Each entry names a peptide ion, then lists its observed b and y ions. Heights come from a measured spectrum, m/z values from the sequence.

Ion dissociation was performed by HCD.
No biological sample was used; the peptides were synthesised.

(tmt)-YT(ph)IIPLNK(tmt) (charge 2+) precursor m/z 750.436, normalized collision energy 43
926.624,3% (y_6)
813.540,12% (y_5)
800.416,2% (b_4)
700.456,100% (y_4)
603.403,10% (y_3)
574.248,3% (b_2)
490.319,37% (y_2)
393.234,40% (b_1)
376.276,36% (y_1)
350.731,2% (y_4++)

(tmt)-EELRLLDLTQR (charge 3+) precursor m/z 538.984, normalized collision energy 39
858.504,8% (y_7)
745.420,12% (y_6)
720.917,9% (b_10++)
656.887,9% (b_9++)
632.336,21% (y_5)
628.870,6% (y_10++)
606.363,12% (b_8++)
601.339,7% (b_3)
564.348,46% (y_9++)
549.821,100% (b_7++)
517.309,55% (y_4)
507.806,2% (y_8++)
492.308,6% (b_6++)
488.255,42% (b_2)
435.766,3% (b_5++)
404.225,9% (y_3)
379.224,24% (b_4++)
359.213,13% (b_1)
303.178,5% (y_2)
175.119,37% (y_1)

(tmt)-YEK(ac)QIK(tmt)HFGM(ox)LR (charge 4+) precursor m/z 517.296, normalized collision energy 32
933.524,4% (b_5)
820.440,29% (b_4)
776.387,23% (y_6)
714.424,17% (b_7++)
692.382,28% (b_3)
687.898,8% (y_9++)
645.895,81% (b_6++)
639.328,41% (y_5)
631.355,10% (b_11+++)
623.868,26% (y_8++)
593.660,21% (b_10+++)
567.326,58% (y_7++)
558.650,3% (y_11+++)
544.648,17% (b_9+++)
525.641,38% (b_8+++)
522.276,29% (b_2)
515.636,17% (y_10+++)
492.260,44% (y_4)
476.619,100% (b_7+++)
458.934,3% (y_9+++)
435.238,3% (y_3)
430.932,6% (b_6+++)
416.248,5% (y_8+++)
410.724,22% (b_4++)
393.234,9% (b_1)
388.697,27% (y_6++)
378.553,8% (y_7+++)
346.694,42% (b_3++)
320.168,4% (y_5++)
288.203,6% (y_2)
175.119,16% (y_1)

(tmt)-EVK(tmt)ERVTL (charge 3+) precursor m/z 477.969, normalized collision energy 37
617.362,14% (y_5)
550.845,7% (b_5++)
537.348,41% (y_7++)
488.319,39% (y_4)
487.813,9% (y_6++)
472.794,100% (b_4++)
458.281,18% (b_2)
408.273,98% (b_3++)
359.213,41% (b_1)
233.150,52% (y_2)
132.102,32% (y_1)

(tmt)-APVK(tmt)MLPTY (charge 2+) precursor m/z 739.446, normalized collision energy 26
1177.685,28% (y_8)
1098.711,26% (b_6)
985.627,6% (b_5)
981.564,2% (y_6)
854.586,2% (b_4)
648.909,24% (b_8++)
598.385,4% (b_7++)
589.346,5% (y_8++)
549.859,100% (b_6++)
497.328,2% (b_3)
493.317,12% (b_5++)
427.797,3% (b_4++)
380.182,19% (y_3)
301.207,22% (b_1)

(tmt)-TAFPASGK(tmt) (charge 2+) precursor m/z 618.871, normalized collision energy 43
906.525,9% (y_7)
835.488,14% (y_6)
804.445,3% (b_6)
717.413,7% (b_5)
688.419,93% (y_5)
646.376,4% (b_4)
591.366,16% (y_4)
549.323,54% (b_3)
520.329,35% (y_3)
433.297,24% (y_2)
402.255,100% (b_2)
376.276,15% (y_1)
344.713,2% (y_5++)
331.218,59% (b_1)

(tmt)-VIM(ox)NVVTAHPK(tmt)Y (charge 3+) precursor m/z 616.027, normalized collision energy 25
1073.623,11% (b_8)
1002.586,2% (b_7)
945.536,9% (y_6)
901.538,5% (b_6)
844.488,7% (y_5)
802.469,7% (b_5)
773.451,10% (y_4)
759.421,3% (y_11++)
703.401,6% (b_4)
636.392,100% (y_3)
605.844,43% (b_9++)
589.358,5% (b_3)
539.339,5% (y_2)
473.271,8% (y_6++)
422.748,4% (y_5++)
387.229,14% (y_4++)
329.239,3% (b_1)
182.081,8% (y_1)

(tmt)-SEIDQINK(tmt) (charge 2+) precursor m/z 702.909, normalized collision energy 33
1088.615,7% (y_7)
1029.541,8% (b_7)
959.572,12% (y_6)
915.498,19% (b_6)
846.488,22% (y_5)
802.414,31% (b_5)
731.461,62% (y_4)
674.356,100% (b_4)
603.403,21% (y_3)
559.329,21% (b_3)
490.319,45% (y_2)
446.245,52% (b_2)
376.276,33% (y_1)
317.202,21% (b_1)

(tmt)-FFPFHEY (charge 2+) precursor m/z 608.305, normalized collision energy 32
905.487,5% (b_5)
839.372,1% (y_6)
768.428,100% (b_4)
692.304,3% (y_5)
621.360,6% (b_3)
524.307,30% (b_2)
517.768,30% (b_6++)
453.247,30% (b_5++)
448.183,11% (y_3)
377.239,7% (b_1)
311.124,1% (y_2)
182.081,2% (y_1)

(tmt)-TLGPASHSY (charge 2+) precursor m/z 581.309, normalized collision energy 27
893.504,11% (b_7)
756.445,100% (b_6)
718.315,3% (y_7)
669.413,32% (b_5)
501.323,10% (b_3)
493.204,7% (y_4)
490.772,95% (b_8++)
447.256,59% (b_7++)
444.302,4% (b_2)
406.172,16% (y_3)
331.218,5% (b_1)
269.113,9% (y_2)
182.081,4% (y_1)